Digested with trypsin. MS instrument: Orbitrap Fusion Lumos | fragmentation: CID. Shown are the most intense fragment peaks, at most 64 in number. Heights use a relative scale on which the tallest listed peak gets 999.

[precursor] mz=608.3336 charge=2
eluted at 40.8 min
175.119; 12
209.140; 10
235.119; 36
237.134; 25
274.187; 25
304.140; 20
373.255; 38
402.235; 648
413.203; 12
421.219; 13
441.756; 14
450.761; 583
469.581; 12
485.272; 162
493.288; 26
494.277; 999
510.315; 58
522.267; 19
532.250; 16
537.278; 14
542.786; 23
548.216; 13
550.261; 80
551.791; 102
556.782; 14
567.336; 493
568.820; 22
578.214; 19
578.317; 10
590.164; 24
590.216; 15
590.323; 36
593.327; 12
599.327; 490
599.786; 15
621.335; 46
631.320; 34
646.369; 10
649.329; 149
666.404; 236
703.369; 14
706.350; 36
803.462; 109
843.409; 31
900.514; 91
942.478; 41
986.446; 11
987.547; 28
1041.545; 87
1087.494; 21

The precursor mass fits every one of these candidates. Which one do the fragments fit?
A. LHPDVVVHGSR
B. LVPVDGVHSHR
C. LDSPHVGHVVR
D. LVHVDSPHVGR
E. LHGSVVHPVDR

Candidate C. Matched b and y ions per candidate: 3 for A, 3 for B, 20 for C, 3 for D and 4 for E.

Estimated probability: 99%
Identified fragments: 175.119 -> y(1), 209.140 -> int(HV-CO), 235.119 -> int(PH), 237.134 -> int(HV), 274.187 -> y(2), 373.255 -> y(3), 402.235 -> y(7)++, 413.203 -> b(4), 421.219 -> int(SPHV), 450.761 -> y(8)++, 485.272 -> y(9)-H2O++, 493.288 -> y(4)-NH3, 494.277 -> y(9)++, 510.315 -> y(4), 522.267 -> a(5), 532.250 -> b(5)-H2O, 542.786 -> y(10)-H2O++, 550.261 -> b(5), 551.791 -> y(10)++, 567.336 -> y(5), 599.327 -> precursor-H2O++, 621.335 -> a(6), 631.320 -> b(6)-H2O, 649.329 -> b(6), 666.404 -> y(6), 706.350 -> b(7), 803.462 -> y(7), 843.409 -> b(8), 900.514 -> y(8), 942.478 -> b(9), 987.547 -> y(9), 1041.545 -> b(10)